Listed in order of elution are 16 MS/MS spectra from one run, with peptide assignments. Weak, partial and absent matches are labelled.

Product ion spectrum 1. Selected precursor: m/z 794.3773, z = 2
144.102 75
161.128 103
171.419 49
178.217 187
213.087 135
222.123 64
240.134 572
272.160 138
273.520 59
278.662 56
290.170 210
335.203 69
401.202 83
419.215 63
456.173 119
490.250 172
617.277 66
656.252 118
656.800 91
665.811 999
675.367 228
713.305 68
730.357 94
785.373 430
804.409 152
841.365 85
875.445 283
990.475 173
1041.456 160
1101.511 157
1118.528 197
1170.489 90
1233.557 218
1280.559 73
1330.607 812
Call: EKPDQDAEGKAEE(me)K [45%]; alternatively EKPDQDAEGKAEEK(me) [45%]
Same sequence; the site is what is uncertain.
Assigned peaks, assuming the first: int PD 213.087 | b2-H2O 240.134 | y2-H2O 272.160 | y2 290.170 | y3-H2O 401.202 | y3 419.215 | int PDQD 456.173 | y4 490.250 | y11(2+) 617.277 | int PDQDAE 656.252 | y12-H2O(2+) 656.800 | y12(2+) 665.811 | y6 675.367 | b6 713.305 | parent-H2O(2+) 785.373 | y7 804.409 | y8 875.445 | y9 990.475 | y10-NH3 1101.511 | y10 1118.528 | y11 1233.557 | b12-H2O 1280.559 | y12 1330.607

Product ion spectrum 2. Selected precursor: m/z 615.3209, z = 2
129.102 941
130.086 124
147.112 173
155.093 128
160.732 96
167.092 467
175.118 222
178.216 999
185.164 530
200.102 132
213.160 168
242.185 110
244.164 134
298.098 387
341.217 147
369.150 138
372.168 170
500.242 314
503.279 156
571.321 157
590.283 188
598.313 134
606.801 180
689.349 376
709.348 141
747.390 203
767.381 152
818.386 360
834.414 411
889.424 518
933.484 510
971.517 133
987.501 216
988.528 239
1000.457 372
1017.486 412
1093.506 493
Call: IVQAEGEAE(me)AAK [80%]
Assigned peaks: y1-H2O 129.102 | y1-NH3 130.086 | y1 147.112 | a2 185.164 | b2 213.160 | b3 341.217 | y10-H2O(2+) 500.242 | y5 503.279 | b6 598.313 | parent-NH3(2+) 606.801 | y7 689.349 | b7-H2O 709.348 | y8 818.386 | y9 889.424 | y10-NH3 1000.457 | y10 1017.486

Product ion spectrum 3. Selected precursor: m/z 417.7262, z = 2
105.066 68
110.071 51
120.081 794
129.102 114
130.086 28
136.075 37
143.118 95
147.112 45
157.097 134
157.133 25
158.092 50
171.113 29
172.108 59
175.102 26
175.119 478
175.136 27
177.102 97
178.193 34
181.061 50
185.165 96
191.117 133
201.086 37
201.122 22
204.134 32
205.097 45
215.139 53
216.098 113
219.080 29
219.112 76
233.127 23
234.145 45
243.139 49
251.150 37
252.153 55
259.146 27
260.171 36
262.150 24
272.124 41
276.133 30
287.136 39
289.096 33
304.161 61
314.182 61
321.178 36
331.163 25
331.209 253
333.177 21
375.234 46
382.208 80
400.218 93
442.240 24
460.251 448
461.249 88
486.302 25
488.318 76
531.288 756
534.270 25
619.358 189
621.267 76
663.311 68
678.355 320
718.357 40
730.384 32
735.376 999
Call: VGFAEAAR(me) [35%]
Assigned peaks: imm F 120.081 | a2 129.102 | b2 157.097 | y1-NH3 172.108 | int GF-CO 177.102 | int FA-CO 191.117 | int AE 201.086 | int GF 205.097 | int FA 219.112 | y2 260.171 | int AEA 272.124 | int GFA 276.133 | b3 304.161 | y3-NH3 314.182 | y3 331.209 | y4-H2O 442.240 | y4 460.251 | y5 531.288 | y6 678.355 | y7-NH3 718.357 | y7 735.376

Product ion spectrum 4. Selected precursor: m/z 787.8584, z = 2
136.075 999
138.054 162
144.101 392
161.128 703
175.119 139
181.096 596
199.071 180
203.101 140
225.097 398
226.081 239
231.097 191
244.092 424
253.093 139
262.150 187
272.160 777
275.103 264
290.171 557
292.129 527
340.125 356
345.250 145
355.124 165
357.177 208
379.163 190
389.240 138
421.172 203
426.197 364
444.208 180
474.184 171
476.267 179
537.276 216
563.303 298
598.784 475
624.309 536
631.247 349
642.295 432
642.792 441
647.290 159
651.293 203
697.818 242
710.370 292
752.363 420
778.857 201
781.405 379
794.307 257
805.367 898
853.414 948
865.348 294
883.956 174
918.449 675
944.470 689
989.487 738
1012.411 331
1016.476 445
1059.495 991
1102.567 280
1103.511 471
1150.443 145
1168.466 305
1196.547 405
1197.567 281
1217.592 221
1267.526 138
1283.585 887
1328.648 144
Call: YQSHDYAFSSVEK(me) [65%]; alternatively YQSHDYAFSSVE(me)K [20%]
Same sequence; the site is what is uncertain.
Assigned peaks, assuming the first: imm Y 136.075 | y1-NH3 144.101 | y1 161.128 | int SH 225.097 | int HD 253.093 | y2-H2O 272.160 | b2-NH3 275.103 | y2 290.171 | b2 292.129 | int SHD 340.125 | b3 379.163 | y3 389.240 | y4 476.267 | y5 563.303 | y10(2+) 598.784 | b5 631.247 | y11(2+) 642.295 | y11(2+) M+1 642.792 | y12-NH3(2+) 697.818 | y6 710.370 | parent-H2O(2+) 778.857 | y7 781.405 | b6 794.307 | b7 865.348 | y8 944.470 | b8 1012.411 | y9 1059.495 | b10-H2O 1168.466 | y10 1196.547 | b11-H2O 1267.526 | y11 1283.585

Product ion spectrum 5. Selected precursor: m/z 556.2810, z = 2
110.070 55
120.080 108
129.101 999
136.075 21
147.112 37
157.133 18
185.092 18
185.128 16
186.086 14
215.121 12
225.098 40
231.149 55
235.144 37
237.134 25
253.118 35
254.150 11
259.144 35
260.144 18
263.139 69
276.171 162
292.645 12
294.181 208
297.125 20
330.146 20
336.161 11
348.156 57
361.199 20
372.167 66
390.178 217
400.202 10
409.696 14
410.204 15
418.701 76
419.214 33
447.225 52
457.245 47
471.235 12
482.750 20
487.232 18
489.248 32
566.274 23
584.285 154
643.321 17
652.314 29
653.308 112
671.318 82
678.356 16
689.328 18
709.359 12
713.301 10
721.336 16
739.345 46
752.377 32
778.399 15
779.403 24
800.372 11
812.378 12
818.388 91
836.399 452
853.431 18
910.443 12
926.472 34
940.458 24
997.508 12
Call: FKPSYVHSF [99%]
Molecular formula: C55H74N12O13 | Residues the ladder does not order: S8-F9
Assigned peaks: imm H 110.070 | imm F 120.080 | imm Y 136.075 | y2 253.118 | b2-NH3 259.144 | b2 276.171 | int PSY-H2O 330.146 | int PSY 348.156 | y3-H2O 372.167 | y3 390.178 | int YVH 400.202 | y7-H2O(2+) 409.696 | y7(2+) 418.701 | int PSYV 447.225 | y4-H2O 471.235 | y8(2+) 482.750 | int SYVH 487.232 | y4 489.248 | int PSYVH 584.285 | y5 652.314 | int PSYVHS 671.318 | y6-H2O 721.336 | y6 739.345 | y7-H2O 818.388 | y7 836.399

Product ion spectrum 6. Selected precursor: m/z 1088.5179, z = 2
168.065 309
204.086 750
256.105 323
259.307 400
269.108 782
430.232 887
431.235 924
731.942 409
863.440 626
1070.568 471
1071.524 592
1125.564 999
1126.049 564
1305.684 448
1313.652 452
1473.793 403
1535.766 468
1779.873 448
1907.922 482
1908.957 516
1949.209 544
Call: HMKEDTESLEIFQNEVAR [90%]
Molecular formula: C92H146N26O33S | Residues the ladder does not order: H1-M2, E4-D5, T6-E7, S8-I11, F12-R18
Assigned peaks: b2 269.108 | y7 863.440 | y11 1305.684 | y13 1535.766 | y15 1779.873 | y16 1907.922

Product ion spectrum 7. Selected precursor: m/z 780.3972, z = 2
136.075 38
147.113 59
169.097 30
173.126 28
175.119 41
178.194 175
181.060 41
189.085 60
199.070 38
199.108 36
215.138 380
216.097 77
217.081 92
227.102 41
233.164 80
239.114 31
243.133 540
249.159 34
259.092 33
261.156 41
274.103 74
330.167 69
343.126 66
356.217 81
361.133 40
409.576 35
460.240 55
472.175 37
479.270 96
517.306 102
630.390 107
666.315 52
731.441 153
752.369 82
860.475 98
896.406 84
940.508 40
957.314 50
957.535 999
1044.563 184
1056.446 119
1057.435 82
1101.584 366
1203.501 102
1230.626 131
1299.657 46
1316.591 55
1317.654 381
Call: LESEGSPETLTNLR(me) [40%]
Assigned peaks: int ES-CO 189.085 | int ES-H2O 199.070 | int PE-CO 199.108 | a2 215.138 | int TN 216.097 | int ES 217.081 | int PE 227.102 | b2 243.133 | int SEG 274.103 | b3 330.167 | int SEGS 361.133 | y8(2+) 479.270 | y4 517.306 | y5 630.390 | y6 731.441 | y7 860.475 | y8-NH3 940.508 | y8 957.535 | y9 1044.563 | y10 1101.584 | y11 1230.626 | y12-H2O 1299.657 | y12 1317.654

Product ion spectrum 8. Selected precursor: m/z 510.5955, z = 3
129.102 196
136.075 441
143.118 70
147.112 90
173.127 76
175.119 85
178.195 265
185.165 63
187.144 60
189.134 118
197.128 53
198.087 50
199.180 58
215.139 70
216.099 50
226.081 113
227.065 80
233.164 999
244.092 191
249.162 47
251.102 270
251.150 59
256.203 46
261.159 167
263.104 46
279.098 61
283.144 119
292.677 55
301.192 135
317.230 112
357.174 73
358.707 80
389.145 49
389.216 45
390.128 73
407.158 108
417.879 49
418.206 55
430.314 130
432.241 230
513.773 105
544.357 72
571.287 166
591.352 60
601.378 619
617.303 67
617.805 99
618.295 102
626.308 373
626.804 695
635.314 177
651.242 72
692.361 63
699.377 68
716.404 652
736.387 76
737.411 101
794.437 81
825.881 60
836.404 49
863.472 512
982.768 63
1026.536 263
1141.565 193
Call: FLQDYFDGNLKR(me) [60%]; alternatively FLQDYFDGNLK(me)R [30%]
Same sequence; the site is what is uncertain.
Assigned peaks, assuming the first: imm Y 136.075 | y1 189.134 | int QD-CO 216.099 | a2 233.164 | int QD 244.092 | int DY-CO 251.102 | b2 261.159 | int FD 263.104 | int DY 279.098 | y5-NH3(2+) 292.677 | y5(2+) 301.192 | y2 317.230 | int LQD 357.174 | y6(2+) 358.707 | b3 389.216 | int QDY 407.158 | y3 430.314 | y7(2+) 432.241 | y8(2+) 513.773 | y4 544.357 | y9(2+) 571.287 | y5 601.378 | y10-H2O(2+) 626.308 | y10-NH3(2+) 626.804 | y10(2+) 635.314 | y6-NH3 699.377 | y6 716.404 | y7 863.472 | y8 1026.536 | y9 1141.565

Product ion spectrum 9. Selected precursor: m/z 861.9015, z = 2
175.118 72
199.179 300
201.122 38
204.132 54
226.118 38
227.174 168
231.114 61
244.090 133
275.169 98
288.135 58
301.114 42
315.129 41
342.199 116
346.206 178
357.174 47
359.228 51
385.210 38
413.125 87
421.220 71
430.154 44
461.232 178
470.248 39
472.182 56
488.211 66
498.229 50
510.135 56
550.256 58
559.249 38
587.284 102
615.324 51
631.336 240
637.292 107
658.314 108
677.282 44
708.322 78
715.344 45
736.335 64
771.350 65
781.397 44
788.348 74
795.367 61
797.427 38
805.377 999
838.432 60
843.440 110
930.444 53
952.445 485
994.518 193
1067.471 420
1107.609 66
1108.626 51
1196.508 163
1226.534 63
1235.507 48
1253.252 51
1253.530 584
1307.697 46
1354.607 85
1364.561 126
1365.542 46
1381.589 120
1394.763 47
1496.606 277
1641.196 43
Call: ILDQGEDFPASE(me)MTR [45%]; alternatively ILDQGEDFPASEMTR(me) [10%]
Same sequence; the site is what is uncertain.
Assigned peaks, assuming the first: y1 175.118 | a2 199.179 | b2 227.174 | int DQ 244.090 | int QGE 315.129 | b3 342.199 | int LDQ 357.174 | int DQGE 430.154 | b4 470.248 | y4 550.256 | y5 637.292 | y6 708.322 | b7 771.350 | y7-NH3 788.348 | y7 805.377 | y8 952.445 | y9 1067.471 | y10 1196.508 | y11-H2O 1235.507 | y11 1253.530 | y12-NH3 1364.561 | y12 1381.589 | y13 1496.606

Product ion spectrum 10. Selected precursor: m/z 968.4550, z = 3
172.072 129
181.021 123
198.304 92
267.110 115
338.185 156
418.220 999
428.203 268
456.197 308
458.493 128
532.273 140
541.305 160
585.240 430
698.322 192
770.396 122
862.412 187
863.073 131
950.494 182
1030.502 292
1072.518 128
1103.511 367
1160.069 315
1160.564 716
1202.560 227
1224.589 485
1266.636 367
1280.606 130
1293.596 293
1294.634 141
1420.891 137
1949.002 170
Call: GNFHEIFNLTENERPLAVC(cam)EN(deam)GWR [90%]
Molecular formula: C127H187N37O40S | Residues the ladder does not order: G1-N2, F7-L9, T10-R14, P15-N21, G22-R24
Assigned peaks: b2 172.072 | int HE 267.110 | y3 418.220 | a4 428.203 | b4 456.197 | b5 585.240 | b6 698.322 | y21(3+) 862.412 | b9 1072.518 | y18(2+) 1103.511 | y19(2+) 1160.069 | y19(2+) M+1 1160.564 | y10 1202.560 | y20(2+) 1224.589

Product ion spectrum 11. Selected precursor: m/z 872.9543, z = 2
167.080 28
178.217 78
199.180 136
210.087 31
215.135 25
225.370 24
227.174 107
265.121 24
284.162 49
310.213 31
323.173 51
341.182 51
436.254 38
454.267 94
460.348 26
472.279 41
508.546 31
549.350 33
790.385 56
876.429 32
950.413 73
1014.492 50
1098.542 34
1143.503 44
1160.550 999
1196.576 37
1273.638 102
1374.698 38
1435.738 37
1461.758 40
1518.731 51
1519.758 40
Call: LLGSTIPLC(cam)SAQWE(me)R [30%]; alternatively LLGSTIPLC(cam)SAQWER(me) [10%]
Same sequence; the site is what is uncertain.
Assigned peaks, assuming the first: a2 199.180 | b2 227.174 | b5-H2O 454.267 | b5 472.279 | y6 790.385 | y7 950.413 | y9 1160.550 | y10 1273.638 | y11 1374.698 | y13 1518.731

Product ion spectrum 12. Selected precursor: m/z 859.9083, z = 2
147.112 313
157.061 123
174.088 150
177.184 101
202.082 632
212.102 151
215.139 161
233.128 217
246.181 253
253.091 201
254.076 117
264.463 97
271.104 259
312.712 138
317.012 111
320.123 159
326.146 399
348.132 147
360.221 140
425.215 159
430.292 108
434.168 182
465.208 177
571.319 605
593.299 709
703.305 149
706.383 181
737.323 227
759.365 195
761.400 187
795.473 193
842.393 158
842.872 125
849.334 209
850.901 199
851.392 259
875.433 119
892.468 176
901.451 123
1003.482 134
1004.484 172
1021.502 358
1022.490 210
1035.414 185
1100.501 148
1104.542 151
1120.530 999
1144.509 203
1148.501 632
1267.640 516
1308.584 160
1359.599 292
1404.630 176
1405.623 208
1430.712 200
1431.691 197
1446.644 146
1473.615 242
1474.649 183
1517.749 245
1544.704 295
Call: NSSYFVEWIPNNVK plus a sodium ion in place of a proton (+21.982 Da), site not determined [90%]
Assigned peaks: y1 147.112 | a2 174.088 | b2 202.082 | int PN 212.102 | y2 246.181 | b3-H2O 271.104 | int PNN 326.146 | y3 360.221 | int PNNV 425.215 | b4-H2O 434.168 | y5 571.319 | y12(2+) 759.365 | b7 849.334 | parent-H2O(2+) 850.901 | parent-NH3(2+) 851.392 | y8-H2O 1003.482 | y8-NH3 1004.484 | y8 1021.502 | b8 1035.414 | b9 1148.501 | y10 1267.640 | b11 1359.599 | y11 1430.712 | b12 1473.615 | y12 1517.749

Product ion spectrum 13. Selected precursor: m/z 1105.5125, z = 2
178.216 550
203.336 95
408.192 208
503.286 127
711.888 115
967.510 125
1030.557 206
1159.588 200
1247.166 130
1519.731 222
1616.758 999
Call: YPFWPGGMDEPTITDLNTR [90%]
Molecular formula: C100H144N24O31S | Residues the ladder does not order: Y1-F3, G6-D9, P11-D15, L16-R19
Assigned peaks: b3 408.192 | y4 503.286 | y9 1030.557 | y10 1159.588 | y14 1519.731 | y15 1616.758

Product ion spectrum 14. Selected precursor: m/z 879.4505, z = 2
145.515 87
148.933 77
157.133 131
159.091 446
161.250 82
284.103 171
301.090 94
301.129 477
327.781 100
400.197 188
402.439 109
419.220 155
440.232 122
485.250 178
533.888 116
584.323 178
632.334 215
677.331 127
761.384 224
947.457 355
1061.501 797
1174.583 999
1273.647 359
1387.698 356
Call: AIWNVINWENVTE(me)R [65%]; alternatively AIWNVINWENVTER(me) [20%]
Same sequence; the site is what is uncertain.
Assigned peaks, assuming the first: a2 157.133 | imm W 159.091 | int WN 301.129 | int WNV 400.197 | y3 419.220 | b4 485.250 | b5 584.323 | y5 632.334 | y6 761.384 | y7 947.457 | y8 1061.501 | y9 1174.583 | y10 1273.647 | y11 1387.698

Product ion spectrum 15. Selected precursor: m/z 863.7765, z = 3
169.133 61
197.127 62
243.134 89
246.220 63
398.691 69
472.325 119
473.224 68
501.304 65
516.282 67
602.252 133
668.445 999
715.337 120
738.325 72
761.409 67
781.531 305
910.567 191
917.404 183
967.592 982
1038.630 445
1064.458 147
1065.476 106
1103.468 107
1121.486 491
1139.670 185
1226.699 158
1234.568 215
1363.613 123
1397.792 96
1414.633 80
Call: TFSHELSDFGLESTAGEIPVVAIR(me) [85%]
Molecular formula: C116H181N29O38 | Residues the ladder does not order: T1-E5, S7-D8, P19-V20, V21-R24
Assigned peaks: int PV-CO 169.133 | int PV 197.127 | int EL 243.134 | y4 472.325 | b5 602.252 | y6 668.445 | b6 715.337 | y7 781.531 | y8 910.567 | b8 917.404 | y9 967.592 | y10 1038.630 | b9 1064.458 | b10-H2O 1103.468 | b10 1121.486 | y11 1139.670 | y12 1226.699 | b11 1234.568 | b12 1363.613

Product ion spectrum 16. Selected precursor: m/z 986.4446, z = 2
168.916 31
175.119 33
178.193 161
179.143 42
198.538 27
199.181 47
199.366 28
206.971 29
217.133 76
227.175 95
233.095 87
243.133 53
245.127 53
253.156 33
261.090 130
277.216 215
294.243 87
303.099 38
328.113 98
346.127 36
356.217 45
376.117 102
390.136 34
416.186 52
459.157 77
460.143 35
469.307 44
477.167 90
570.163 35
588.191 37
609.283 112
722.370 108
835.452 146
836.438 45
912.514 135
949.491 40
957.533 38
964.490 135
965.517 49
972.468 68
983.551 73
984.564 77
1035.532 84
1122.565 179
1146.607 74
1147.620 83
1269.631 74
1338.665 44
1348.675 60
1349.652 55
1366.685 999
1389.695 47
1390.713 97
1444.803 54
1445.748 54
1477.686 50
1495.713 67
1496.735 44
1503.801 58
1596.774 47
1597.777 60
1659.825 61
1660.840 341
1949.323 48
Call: MEDTEPFSAELLSAMMR(me) [35%]
Assigned peaks: int LL-CO 199.181 | int PF-CO 217.133 | int LL 227.175 | a2 233.095 | int EL 243.133 | int PF 245.127 | b2 261.090 | int EDT-H2O 328.113 | int EDT 346.127 | int ELL 356.217 | b3 376.117 | b4-H2O 459.157 | b4 477.167 | b5-H2O 588.191 | y5 609.283 | y6 722.370 | y7 835.452 | y8 964.490 | y9 1035.532 | y10 1122.565 | y11 1269.631 | y12-H2O 1348.675 | y12-NH3 1349.652 | y12 1366.685 | y14 1596.774 | y14 M+1 1597.777

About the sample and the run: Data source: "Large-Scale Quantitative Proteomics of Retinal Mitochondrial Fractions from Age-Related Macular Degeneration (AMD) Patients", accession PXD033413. Species sampled: Homo sapiens. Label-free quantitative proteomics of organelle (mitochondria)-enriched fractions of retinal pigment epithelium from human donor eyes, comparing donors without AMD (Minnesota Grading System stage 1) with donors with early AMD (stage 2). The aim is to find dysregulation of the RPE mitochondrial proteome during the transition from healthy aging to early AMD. Recorded for this sample: material: retinal pigment epithelium, organelle-enriched fraction; clinical group: early AMD (Minnesota Grading System stage 2). The enzyme used for digestion was trypsin. Mass spectrometer: Orbitrap Fusion Lumos.